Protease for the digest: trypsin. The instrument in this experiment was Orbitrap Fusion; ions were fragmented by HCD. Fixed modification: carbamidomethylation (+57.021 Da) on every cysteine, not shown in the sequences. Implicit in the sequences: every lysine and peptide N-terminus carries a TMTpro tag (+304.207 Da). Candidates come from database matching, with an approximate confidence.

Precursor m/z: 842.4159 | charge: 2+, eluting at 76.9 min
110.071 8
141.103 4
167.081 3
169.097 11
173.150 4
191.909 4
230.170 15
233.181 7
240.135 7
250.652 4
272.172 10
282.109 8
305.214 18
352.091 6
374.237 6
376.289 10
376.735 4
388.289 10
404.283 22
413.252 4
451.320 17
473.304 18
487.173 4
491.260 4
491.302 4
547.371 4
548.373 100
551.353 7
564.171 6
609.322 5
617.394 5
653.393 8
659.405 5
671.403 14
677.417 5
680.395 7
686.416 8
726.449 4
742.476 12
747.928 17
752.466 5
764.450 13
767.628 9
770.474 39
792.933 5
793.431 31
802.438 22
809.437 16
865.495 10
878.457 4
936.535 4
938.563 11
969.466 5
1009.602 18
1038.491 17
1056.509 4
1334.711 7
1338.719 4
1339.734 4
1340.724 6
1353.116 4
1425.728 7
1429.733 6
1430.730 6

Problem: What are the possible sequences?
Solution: VFEECS(ph)PK, probability 0.99

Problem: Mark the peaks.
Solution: {"548.373": "y2", "793.431": "p-98^2+", "404.283": "b1", "305.214": "intact tag", "1038.491": "b6-98", "451.320": "y1", "809.437": "b4", "376.289": "a1", "680.395": "b3", "551.353": "b2", "617.394": "y3-98", "969.466": "b5"}

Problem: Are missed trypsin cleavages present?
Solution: No.

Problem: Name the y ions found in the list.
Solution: y1 and y2.